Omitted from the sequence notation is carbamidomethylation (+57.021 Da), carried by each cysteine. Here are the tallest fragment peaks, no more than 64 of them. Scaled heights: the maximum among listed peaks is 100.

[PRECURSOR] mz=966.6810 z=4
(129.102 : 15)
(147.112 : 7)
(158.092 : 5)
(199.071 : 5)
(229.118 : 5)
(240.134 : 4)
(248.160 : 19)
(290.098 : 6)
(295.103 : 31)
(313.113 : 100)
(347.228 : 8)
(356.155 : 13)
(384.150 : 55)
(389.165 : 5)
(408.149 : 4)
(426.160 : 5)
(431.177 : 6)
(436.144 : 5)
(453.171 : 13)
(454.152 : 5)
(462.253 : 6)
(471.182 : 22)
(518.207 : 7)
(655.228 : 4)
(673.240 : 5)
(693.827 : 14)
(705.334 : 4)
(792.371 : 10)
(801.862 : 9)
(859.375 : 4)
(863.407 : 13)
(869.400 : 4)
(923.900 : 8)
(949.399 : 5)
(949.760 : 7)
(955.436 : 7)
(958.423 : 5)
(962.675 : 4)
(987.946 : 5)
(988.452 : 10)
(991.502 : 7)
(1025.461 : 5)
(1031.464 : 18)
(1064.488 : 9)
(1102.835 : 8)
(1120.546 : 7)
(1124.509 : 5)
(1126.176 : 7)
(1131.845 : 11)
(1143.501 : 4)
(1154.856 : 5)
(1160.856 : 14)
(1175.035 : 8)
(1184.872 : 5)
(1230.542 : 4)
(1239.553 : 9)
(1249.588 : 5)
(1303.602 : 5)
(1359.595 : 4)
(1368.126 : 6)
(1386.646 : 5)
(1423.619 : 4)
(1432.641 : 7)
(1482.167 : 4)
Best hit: (-17.03)-QSNASSDVEVEEKETSVSKEDTDHEEKASNEDVTK
Chance of being right: 0.99
PTMs: cyclisation to pyroglutamate on the N-terminus | Matched intensity: 85% | Bonds covered: 28 of 34 | Protein: PC4 and SFRS1-interacting protein (PSIP1, O75475) | Location: 101-135 | Order taken from the database: Q1-S2, V8-E9, K13-E14, S16-V17, T22-D23, N30-E31
Assigned peaks:
* 129.102 = y1-H2O+
* 147.112 = y1+
* 199.071 = b2+
* 229.118 = int(VE)
* 248.160 = y2+
* 290.098 = int(SSD)
* 295.103 = b3-H2O+
* 313.113 = b3+
* 347.228 = y3+
* 356.155 = a4+
* 384.150 = b4+
* 389.165 = int(SSDV)
* 431.177 = int(SDVE)
* 453.171 = b5-H2O+
* 454.152 = b5-NH3+
* 462.253 = y4+
* 471.182 = b5+
* 655.228 = b7-H2O+
* 673.240 = b7+
* 693.827 = y12++
* 705.334 = y6+
* 792.371 = y7+
* 801.862 = y14++
* 859.375 = y15++
* 863.407 = y8+
* 869.400 = y23+++
* 923.900 = y16++
* 955.436 = y25+++
* 987.946 = y17++
* 988.452 = y26+++
* 991.502 = y9+
* 1031.464 = y18++
* 1064.488 = y28+++
* 1102.835 = y29+++
* 1120.546 = y10+
* 1124.509 = y20++
* 1131.845 = y30+++
* 1160.856 = y31+++
* 1175.035 = y21++
* 1249.588 = y11+
* 1303.602 = y23++
* 1368.126 = y24++
* 1386.646 = y12+
* 1432.641 = y25++
* 1482.167 = y26++

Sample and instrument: The origin of the sample is Homo sapiens. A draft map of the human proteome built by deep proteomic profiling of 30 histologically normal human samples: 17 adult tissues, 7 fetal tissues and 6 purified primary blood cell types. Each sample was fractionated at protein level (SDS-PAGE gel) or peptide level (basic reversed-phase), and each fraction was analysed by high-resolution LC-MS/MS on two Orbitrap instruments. Conditions of this sample: clinical group: histologically normal; time: fetal; material: testis; extract: basic reversed-phase peptide fractionation; method: basic reversed-phase fractionation, LTQ Orbitrap Elite; fraction: 14. The digest was prepared with trypsin. Fragmented by HCD.